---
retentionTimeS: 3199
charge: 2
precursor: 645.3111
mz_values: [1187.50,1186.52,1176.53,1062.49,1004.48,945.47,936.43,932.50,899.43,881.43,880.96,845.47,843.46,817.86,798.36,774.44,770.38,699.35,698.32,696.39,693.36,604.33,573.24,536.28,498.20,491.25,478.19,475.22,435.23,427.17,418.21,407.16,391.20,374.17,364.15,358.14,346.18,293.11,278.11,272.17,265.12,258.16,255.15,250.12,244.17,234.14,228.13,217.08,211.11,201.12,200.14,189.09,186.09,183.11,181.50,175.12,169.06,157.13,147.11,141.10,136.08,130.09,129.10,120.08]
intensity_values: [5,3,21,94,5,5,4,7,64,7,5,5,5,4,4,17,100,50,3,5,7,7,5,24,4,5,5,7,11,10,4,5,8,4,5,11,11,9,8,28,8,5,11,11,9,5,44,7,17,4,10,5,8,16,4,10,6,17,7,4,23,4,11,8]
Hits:
  INYEAYTYPR (confidence 0.80)
  LNYEAYTYPR (confidence 0.15)
Measured neutral mass: 1288.608 Da
Peak identities under the best match: 175.12 (y1); 272.17 (y2); 435.23 (y3); 536.28 (y4); 699.35 (y5); 770.38 (y6); 899.43 (y7); 1062.49 (y8); 1176.53 (y9); 228.13 (b2); 391.20 (b3); 255.15 (y2-17); 418.21 (y3-17); 211.11 (b2-17); 374.17 (b3-17); 200.14 (a2); 250.12 (NY-28 internal); 265.12 (YT internal); 278.11 (NY internal); 293.11 (YE internal); 364.15 (YEA internal); 407.16 (NYE internal); 478.19 (NYEA internal); 136.08 (immonium Y)

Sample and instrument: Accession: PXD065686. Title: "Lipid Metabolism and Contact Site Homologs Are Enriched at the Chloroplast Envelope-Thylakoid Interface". Species sampled: Lathyrus oleraceus. Sample details: material: chloroplast membrane fraction; extract: sucrose gradient membrane fraction, in-gel tryptic digest. The digestion used trypsin. Acquisition instrument: Orbitrap Eclipse.